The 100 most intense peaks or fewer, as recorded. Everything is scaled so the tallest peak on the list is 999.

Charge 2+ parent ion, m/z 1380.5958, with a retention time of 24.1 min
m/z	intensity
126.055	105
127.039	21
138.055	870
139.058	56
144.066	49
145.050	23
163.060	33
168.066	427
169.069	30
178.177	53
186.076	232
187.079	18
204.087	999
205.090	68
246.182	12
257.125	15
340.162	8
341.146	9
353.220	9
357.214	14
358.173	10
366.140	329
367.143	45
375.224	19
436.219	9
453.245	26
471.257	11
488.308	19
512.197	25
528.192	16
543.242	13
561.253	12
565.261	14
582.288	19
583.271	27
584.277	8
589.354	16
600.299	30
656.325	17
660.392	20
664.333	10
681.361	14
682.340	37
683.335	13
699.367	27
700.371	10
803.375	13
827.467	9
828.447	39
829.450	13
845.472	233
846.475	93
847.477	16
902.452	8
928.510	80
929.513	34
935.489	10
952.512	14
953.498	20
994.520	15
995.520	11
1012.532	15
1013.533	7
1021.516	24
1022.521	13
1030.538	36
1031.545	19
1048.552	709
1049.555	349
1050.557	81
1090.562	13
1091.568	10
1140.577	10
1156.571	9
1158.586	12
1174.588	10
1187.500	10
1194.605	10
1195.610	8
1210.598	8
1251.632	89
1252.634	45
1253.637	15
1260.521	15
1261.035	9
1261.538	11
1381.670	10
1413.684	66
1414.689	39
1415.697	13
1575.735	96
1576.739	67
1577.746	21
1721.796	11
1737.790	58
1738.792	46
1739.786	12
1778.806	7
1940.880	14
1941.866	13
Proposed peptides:
1. ANATIEVK plus an N-glycan near 1915 Da; its composition is open [90%]
Precursor neutral mass: 2759.177 Da
Peak labels:
138.06 ox HexNAc fragment
139.06 ox HexNAc fragment M+1
144.07 ox HexNAc fragment
168.07 ox HexNAc-2H2O
169.07 ox HexNAc-2H2O M+1
186.08 ox HexNAc-H2O
187.08 ox HexNAc-H2O M+1
204.09 ox HexNAc
205.09 ox HexNAc M+1
246.18 y2
257.13 b3
357.21 y3-H2O
366.14 ox HexHexNAc
367.14 ox HexHexNAc M+1
375.22 y3
453.25 b5-H2O
471.26 b5
488.31 y4
512.20 ox HexHexNAcFuc
528.19 ox Hex2HexNAc
582.29 b6-H2O
583.27 b6-NH3
584.28 b6-NH3 M+1
589.35 y5
600.30 b6
660.39 y6
681.36 b7-H2O
682.34 b7-NH3
699.37 b7
700.37 b7 M+1
845.47 Y0
846.48 Y0 M+1
847.48 Y0 M+2
1048.55 Y1
1049.56 Y1 M+1
1050.56 Y1 M+2
1194.61 Y1+Fuc
1195.61 Y1+Fuc M+1
1251.63 Y2
1252.63 Y2 M+1
1253.64 Y2 M+2
1413.68 Y3
1414.69 Y3 M+1
1415.70 Y3 M+2
1575.74 Y4
1576.74 Y4 M+1
1577.75 Y4 M+2
1737.79 Y5
1738.79 Y5 M+1
1739.79 Y5 M+2

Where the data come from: Recorded for this sample: organism: Mus musculus; material: brain; treatment: untreated; extract: MAX glycopeptide enrichment. Enzyme used for proteolysis: trypsin. Instrument used: Orbitrap Fusion Lumos. Fragmentation used: HCD.